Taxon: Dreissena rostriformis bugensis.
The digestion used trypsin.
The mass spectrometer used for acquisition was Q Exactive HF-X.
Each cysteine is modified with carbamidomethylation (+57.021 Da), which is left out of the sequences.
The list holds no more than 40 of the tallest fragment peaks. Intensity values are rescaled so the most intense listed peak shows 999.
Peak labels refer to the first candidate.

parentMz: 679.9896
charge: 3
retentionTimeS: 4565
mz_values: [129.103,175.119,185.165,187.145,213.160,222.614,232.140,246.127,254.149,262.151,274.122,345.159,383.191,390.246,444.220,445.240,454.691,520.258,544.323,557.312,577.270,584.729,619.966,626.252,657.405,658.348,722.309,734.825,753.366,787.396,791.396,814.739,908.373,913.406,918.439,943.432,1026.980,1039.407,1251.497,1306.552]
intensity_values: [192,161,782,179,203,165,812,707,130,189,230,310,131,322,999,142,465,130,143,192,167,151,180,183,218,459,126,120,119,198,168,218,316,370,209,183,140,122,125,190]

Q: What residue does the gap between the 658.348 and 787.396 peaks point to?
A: That is a gap of 129.048, so it matches glutamate (E) (residue mass 129.043).

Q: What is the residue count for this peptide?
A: Residues: 19.

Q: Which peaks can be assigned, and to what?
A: 175.12 -> y1; 185.17 -> a2; 213.16 -> b2; 222.61 -> y4^2; 232.14 -> y2; 254.15 -> int. VPG; 383.19 -> int. PGVE; 444.22 -> y4; 577.27 -> int. PGVEHG; 658.35 -> y6; 722.31 -> y13^2; 787.40 -> y7; 913.41 -> y17^2; 918.44 -> y8; 1306.55 -> y12

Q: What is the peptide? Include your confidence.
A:
* LVPGVEHGSEDMETLPDGR, probability 0.99

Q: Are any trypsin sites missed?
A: None.

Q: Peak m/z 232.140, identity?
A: You are looking at y2 at m/z 232.140, which corresponds to the last 2 residues (GR), charge 1+.

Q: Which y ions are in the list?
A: y1, y2, y4, y6, y7, y8, y12, y13 and y17.